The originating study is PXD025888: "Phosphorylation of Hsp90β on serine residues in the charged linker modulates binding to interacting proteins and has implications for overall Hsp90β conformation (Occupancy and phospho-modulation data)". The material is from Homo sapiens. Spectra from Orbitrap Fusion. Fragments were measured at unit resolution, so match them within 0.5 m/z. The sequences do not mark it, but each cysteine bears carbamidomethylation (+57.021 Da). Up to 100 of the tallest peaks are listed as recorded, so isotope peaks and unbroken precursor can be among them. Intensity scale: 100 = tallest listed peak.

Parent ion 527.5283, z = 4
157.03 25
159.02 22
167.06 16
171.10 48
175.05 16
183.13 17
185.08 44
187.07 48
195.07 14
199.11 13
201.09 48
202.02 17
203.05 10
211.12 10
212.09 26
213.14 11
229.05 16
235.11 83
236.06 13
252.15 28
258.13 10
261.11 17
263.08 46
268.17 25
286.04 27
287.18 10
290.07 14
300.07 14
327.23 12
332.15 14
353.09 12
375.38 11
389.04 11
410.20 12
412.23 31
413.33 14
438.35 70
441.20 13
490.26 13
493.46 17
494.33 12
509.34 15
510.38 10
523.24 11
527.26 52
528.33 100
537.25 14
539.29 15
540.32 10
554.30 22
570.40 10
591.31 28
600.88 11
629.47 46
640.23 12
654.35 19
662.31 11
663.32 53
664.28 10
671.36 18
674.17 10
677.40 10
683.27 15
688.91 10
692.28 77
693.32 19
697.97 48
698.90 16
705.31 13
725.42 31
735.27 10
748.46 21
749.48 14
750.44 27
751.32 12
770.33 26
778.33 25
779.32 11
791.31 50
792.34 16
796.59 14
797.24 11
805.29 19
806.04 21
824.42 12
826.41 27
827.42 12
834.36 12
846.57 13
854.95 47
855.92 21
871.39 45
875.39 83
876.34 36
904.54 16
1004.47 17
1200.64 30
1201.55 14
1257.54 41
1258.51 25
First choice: LGEVVNTHGPVEPDK(+8)DNIR(+10)
Est. probability: 99%
Formula: C77[13C]12H145N21[15N]6O31
Calculated monoisotopic mass: 2106.0824 Da
Precursor mass error: +0.8 ppm
Matched intensity: 36%
Source protein: Glycylpeptide N-tetradecanoyltransferase 1 (NMT1, P30419)
Species: Homo sapiens
Observed mass: 2106.084 Da
Stretches of unproven order: L1-G2, P10-E12, N17-I18
What each peak is: 167.06: y1-18; 171.10: b2; 185.08: y1; 300.07: b3; 332.15: y5^2+; 412.23: y3; 438.35: y7^2+; 523.24: precursor-18^4+; 600.88: y10^2+; 629.47: y11^2+; 663.32: y5; 664.28: y5 iso1; 697.97: y12^2+; 748.46: y13^2+; 778.33: y6; 779.32: y6 iso1; 791.31: b15^2+; 805.29: y14^2+; 854.95: y15^2+; 875.39: y7; 876.34: y7 iso1; 904.54: y16^2+; 1004.47: y8 or b10; 1200.64: y10; 1201.55: y10 iso1; 1257.54: y11; 1258.51: y11 iso1